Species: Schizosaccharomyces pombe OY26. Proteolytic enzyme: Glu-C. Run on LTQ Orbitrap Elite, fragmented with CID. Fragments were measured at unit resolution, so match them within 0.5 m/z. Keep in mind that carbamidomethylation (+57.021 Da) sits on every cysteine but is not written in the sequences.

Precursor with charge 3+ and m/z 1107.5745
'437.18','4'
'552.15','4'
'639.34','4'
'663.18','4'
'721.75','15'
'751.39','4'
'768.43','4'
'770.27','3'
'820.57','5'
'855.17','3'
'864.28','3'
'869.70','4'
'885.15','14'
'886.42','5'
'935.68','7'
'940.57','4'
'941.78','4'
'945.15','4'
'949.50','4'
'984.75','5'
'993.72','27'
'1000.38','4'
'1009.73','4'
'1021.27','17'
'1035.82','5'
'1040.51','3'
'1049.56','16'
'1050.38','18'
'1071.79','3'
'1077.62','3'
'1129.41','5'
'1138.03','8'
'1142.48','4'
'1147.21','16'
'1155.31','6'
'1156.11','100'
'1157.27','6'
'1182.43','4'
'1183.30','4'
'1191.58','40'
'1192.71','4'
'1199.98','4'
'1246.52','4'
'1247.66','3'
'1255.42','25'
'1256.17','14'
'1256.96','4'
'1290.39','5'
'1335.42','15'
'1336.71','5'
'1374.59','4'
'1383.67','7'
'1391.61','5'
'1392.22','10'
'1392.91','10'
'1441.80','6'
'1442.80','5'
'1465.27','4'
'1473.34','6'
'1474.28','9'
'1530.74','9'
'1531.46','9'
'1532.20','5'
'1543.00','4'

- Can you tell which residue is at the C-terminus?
  Glutamate, symbol E.

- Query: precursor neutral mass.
  Subtract 1.00728 from the m/z and multiply the result by 3: 3319.702 Da.

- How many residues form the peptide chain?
  Residue count: 29.

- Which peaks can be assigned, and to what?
  1336.71 -> y11+; 768.43 -> b7+; 1441.80 -> b13+; 721.75 -> b13++; 820.57 -> b15++ +PT; 935.68 -> b17++ +ET; 1049.56 -> b19++ +DL; 1156.11 -> b21++ +LV; 1191.58 -> b22++ +A; 1255.42 -> b23++ +Q; 1335.42 -> b24++ +C; 1392.22 -> b25++ +L; 1473.34 -> b26++ +Y; 1530.74 -> b27++ +D; 1021.27 -> b27+++; 751.39 -> b7-NH3+; 885.15 -> b16++ or y23+++; 1442.80 -> b13+ 13C

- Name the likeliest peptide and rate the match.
  (ac)-SALNKIVKRSSSQPTETDLLVAQCLYDLE
Assignment confidence: very high

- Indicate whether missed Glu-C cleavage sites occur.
  Yes: after E16 (1 in all).

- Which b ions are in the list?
  b7, b13, b15, b17, b19, b21, b22, b23, b24, b25, b26 and b27.

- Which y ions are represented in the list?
  y11.